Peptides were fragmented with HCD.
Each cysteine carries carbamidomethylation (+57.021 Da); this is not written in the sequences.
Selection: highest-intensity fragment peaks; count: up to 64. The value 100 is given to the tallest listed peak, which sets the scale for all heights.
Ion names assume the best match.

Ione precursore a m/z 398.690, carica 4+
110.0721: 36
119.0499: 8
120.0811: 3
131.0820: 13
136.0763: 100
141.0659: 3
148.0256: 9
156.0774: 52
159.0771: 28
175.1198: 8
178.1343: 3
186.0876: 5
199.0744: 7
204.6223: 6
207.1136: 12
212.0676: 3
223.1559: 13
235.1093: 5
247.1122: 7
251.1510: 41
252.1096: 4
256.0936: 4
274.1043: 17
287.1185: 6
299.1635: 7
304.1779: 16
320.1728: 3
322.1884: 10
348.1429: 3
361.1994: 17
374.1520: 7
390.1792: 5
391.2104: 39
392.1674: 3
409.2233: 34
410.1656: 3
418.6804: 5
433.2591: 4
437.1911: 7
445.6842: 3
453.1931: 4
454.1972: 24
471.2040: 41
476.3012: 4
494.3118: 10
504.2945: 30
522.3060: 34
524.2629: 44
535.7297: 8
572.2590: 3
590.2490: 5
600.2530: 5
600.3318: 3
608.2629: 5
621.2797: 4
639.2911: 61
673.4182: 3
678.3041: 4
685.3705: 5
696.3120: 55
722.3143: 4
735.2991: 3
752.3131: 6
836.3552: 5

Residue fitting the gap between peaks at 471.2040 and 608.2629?
A difference of 137.0589 is observed; it matches histidine (H), residue mass 137.0589.

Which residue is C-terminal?
H = histidine.

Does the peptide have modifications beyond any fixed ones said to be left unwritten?
Nope.

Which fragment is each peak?
ion	m/z
y1	156.0774
y2	287.1185
y3	374.1520
y4	471.2040
y5	608.2629
y6	722.3143
y7	836.3552
y7(2+)	418.6804
y8(2+)	454.1972
y9(2+)	535.7297
b2	251.1510
b3	322.1884
b4	409.2233
b5	522.3060
b6	685.3705
y4-18	453.1931
y5-18	590.2490
y7-17(2+)	410.1656
y8-17(2+)	445.6842
b3-18	304.1779
b4-18	391.2104
b5-18	504.2945
a2	223.1559
a5	494.3118
internal AN	186.0876
internal YA-28	207.1136
internal YA	235.1093
internal NH	252.1096
internal ANNH	437.1911
Imm-H	110.0721
Imm-Y	136.0763

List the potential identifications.
HLASLYANNHPSMH
Conf.: 0.90
Also possible: none close
Probably mixed in: TGDYWR/2 at m/z 399.18, with b2 159.0771, y1 175.1198, b3 274.1043, y2 361.1994, y3 524.2629, y4 639.2911, y5 696.3120